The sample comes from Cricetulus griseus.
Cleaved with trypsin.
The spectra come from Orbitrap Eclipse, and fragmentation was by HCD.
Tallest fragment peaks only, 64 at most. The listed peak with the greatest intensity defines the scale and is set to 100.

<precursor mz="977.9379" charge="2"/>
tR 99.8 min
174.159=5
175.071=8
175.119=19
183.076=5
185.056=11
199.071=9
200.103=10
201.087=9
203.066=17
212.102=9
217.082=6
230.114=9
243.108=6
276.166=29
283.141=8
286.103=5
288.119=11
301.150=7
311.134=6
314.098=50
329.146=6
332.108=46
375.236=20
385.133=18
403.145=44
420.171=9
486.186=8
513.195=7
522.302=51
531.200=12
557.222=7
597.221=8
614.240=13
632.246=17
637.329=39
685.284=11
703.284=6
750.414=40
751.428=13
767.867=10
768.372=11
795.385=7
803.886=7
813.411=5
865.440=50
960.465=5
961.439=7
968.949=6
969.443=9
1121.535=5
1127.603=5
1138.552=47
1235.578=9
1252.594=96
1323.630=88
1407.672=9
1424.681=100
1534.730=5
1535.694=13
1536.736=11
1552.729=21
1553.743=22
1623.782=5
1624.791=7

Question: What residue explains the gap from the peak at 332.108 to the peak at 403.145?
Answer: Gap of 71.037 observed, consistent with residue mass 71.037 for alanine (A).

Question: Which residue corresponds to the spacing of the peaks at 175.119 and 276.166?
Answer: A difference of 101.047 is observed; it matches threonine (T), residue mass 101.048.

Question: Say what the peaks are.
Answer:
mz,ion
175.119,y1
276.166,y2
375.236,y3
522.302,y4
637.329,y5
750.414,y6
865.440,y7
1138.552,y9
1252.594,y10
1323.630,y11
1424.681,y12
1552.729,y13
1623.782,y14
203.066,b2
332.108,b3
403.145,b4
531.200,b5
632.246,b6
703.284,b7
1121.535,y9-NH3
1235.578,y10-NH3
1534.730,y13-H2O
767.867,y13-H2O++
803.886,y14-NH3++
185.056,b2-H2O
314.098,b3-H2O
385.133,b4-H2O
513.195,b5-H2O
614.240,b6-H2O
685.284,b7-H2O
175.071,a2
183.076,int(EA-H2O)
199.071,int(SE-H2O)
200.103,int(AQ)
201.087,int(EA)
212.102,int(QT-H2O)
217.082,int(SE)
230.114,int(QT)
283.141,int(AQT-H2O)
288.119,int(SEA)
301.150,int(AQT)
311.134,int(EAQ-H2O)
329.146,int(EAQ)
768.372,y13-H2O++ isotope
1553.743,y13 isotope
1624.791,y14 isotope

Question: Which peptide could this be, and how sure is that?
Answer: DSEAQTANC[Carbamidomethyl]LDLDFVTR (almost certain, 99%)